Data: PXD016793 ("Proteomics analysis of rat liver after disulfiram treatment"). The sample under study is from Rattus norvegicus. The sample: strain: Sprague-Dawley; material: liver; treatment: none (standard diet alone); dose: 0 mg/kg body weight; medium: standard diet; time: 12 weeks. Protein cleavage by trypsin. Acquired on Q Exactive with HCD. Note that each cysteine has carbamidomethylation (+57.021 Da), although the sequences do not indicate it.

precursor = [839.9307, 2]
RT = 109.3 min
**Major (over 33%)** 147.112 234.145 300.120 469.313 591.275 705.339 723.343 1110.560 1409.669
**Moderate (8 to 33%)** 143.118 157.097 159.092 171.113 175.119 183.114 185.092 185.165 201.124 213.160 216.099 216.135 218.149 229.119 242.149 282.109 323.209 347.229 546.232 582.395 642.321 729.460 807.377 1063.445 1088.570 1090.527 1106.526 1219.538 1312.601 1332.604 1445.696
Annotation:
147.112,y1
157.097,b2
216.135,y2-H2O
234.145,y2
242.149,int. GAL
347.229,y3
591.275,b6
705.339,y14++
1088.570,y11
1219.538,b13
1409.669,y14
1445.696,b15
Candidate: VGIPSDPSANMGALISK + a sodium ion in place of a proton (+21.982 Da) (site open) [fairly confident]
Observed mass: 1677.847 Da